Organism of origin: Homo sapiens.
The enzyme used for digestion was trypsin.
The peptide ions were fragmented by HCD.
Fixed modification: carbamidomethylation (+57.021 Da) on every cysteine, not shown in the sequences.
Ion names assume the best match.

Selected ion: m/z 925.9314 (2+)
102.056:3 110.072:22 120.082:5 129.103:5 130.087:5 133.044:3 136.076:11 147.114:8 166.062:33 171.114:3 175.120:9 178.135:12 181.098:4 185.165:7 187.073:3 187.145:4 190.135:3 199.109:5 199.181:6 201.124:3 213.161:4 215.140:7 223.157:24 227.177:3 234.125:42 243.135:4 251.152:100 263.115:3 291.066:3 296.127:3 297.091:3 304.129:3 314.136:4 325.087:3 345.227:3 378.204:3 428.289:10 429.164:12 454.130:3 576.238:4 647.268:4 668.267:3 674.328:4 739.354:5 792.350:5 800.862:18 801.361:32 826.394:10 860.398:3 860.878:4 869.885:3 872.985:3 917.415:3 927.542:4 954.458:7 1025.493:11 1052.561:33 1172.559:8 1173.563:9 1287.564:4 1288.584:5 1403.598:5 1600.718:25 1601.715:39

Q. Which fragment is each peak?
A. 175.120: y1 +R, 345.227: y3 +GL, 739.354: y6 +SCF, 826.394: y7 +S, 954.458: y8 +Q, 1025.493: y9 +A, 1172.559: y10 +F, 1600.718: y14, 800.862: y14²⁺, 251.152: b2 +LH, 792.350: y14-NH3²⁺, 860.878: y15-NH3²⁺, 223.157: a2, 917.415: p-NH3²⁺, 171.114: int. GL, 181.098: int. PT-H2O, 199.109: int. PT, 296.127: int. PTD-H2O, 314.136: int. PTD, 429.164: int. PTDN[Deamidated], 576.238: int. PTDN[Deamidated]F, 647.268: int. PTDN[Deamidated]FA, 110.072: Imm-H, 120.082: Imm-F, 133.044: Imm-C(cam), 801.361: y14²⁺+i, 1173.563: y10+i, 1601.715: y14+i

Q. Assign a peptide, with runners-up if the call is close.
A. LHPTDN[Deamidated]FAQSSCFGLR
Certainty: 99%
Not ruled out: -

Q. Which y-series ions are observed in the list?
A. y1, y3, y6, y7, y8, y9, y10 and y14.

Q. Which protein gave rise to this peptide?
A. Phenazine biosynthesis-like domain-containing protein (PBLD, P30039), residues 53 to 68.

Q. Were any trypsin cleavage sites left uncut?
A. The peptide contains none.

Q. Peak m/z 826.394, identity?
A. For m/z 826.394, the assignment is y7: the last 7 residues (SSCFGLR), charge 1+.